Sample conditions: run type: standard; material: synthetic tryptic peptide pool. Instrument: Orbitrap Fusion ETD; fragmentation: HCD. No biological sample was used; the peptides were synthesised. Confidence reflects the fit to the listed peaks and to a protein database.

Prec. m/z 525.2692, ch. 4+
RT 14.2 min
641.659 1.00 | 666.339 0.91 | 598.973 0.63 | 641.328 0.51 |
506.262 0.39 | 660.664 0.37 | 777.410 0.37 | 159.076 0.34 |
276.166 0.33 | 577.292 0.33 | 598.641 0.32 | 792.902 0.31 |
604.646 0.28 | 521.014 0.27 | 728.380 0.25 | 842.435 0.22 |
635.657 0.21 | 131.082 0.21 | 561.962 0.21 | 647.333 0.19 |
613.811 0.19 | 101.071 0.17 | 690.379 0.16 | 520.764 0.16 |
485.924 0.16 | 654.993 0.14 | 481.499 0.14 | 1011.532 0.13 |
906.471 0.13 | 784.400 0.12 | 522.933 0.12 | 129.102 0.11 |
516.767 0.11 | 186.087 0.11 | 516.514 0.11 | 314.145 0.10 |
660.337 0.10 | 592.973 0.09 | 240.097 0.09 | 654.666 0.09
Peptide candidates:
  TGQQVETKSQPHSLATETR: almost certain, 99%
Chemical formula: C86H144N28O33; Calculated mass: 2097.0451 Da; Neutral mass: 2097.048 Da
Explained peaks: {"101.07": "immonium Q", "131.08": "a2", "159.08": "b2", "186.09": "internal-GQ", "276.17": "y2", "314.15": "internal-GQQ", "485.92": "y13³⁺", "506.26": "y4", "520.76": "prec-H2O⁴⁺", "521.01": "prec-NH3⁴⁺", "561.96": "y15³⁺", "577.29": "y5", "604.65": "y16³⁺", "613.81": "y11²⁺", "647.33": "y17³⁺", "666.34": "y18³⁺", "690.38": "y6", "728.38": "y13²⁺", "777.41": "y7", "792.90": "y14²⁺", "842.44": "y15²⁺", "906.47": "y16²⁺", "1011.53": "y9"}